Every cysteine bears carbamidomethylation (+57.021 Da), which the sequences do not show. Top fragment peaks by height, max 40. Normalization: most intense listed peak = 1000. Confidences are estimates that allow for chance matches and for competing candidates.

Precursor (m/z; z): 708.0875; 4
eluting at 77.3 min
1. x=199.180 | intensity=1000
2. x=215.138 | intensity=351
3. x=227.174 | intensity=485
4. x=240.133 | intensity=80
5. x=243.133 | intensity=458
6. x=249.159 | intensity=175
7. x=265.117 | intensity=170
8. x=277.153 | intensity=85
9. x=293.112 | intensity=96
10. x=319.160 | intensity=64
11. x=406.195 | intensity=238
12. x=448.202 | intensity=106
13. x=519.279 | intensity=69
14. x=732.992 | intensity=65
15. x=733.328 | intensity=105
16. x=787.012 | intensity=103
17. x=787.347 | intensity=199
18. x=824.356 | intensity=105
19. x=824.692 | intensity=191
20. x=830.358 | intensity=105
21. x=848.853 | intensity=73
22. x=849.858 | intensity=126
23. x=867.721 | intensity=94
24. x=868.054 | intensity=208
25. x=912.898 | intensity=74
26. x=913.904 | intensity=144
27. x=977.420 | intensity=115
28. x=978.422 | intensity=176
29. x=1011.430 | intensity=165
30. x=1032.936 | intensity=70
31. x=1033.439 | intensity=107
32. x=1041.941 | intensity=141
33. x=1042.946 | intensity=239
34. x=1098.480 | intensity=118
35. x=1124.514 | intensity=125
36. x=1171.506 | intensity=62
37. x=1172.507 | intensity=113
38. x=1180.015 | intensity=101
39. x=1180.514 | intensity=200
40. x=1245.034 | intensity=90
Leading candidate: LLLEYLEEKYEEH(+15.99)LYERDEGDK
Assignment confidence: long shot, 35%
Other contenders: anything else, likely, 65%
What each peak is: a(2) = 199.18; internal LE-CO = 215.14; b(2) = 227.17; internal LE = 243.13; internal YL-CO = 249.16; internal EY-CO = 265.12; internal YL = 277.15; internal EY = 293.11; y(3) = 319.16; internal LEY = 406.20; y(4) = 448.20; internal LLEY = 519.28; y(17)³⁺ = 733.33; y(7)-H2O = 830.36; y(13)²⁺ = 849.86; y(14)²⁺ = 913.90; y(15)²⁺ = 978.42; y(8) = 1011.43; y(16)²⁺ = 1042.95; y(9) = 1124.51; y(18)-NH3²⁺ = 1172.51

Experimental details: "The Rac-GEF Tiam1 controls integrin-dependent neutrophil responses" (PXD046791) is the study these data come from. Taxonomy: Mus musculus. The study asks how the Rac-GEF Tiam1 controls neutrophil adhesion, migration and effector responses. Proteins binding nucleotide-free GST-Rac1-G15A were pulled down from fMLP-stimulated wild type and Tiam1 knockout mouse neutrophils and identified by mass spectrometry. Conditions of this sample: material: neutrophils; treatment: fMLP; bait GST-Rac1-G15A; extract: GST-Rac1-G15A pull-down, high-pH reversed-phase fractions. Proteins were proteolysed with trypsin. The mass spectrometer used was Orbitrap Fusion Lumos, with HCD as the fragmentation method.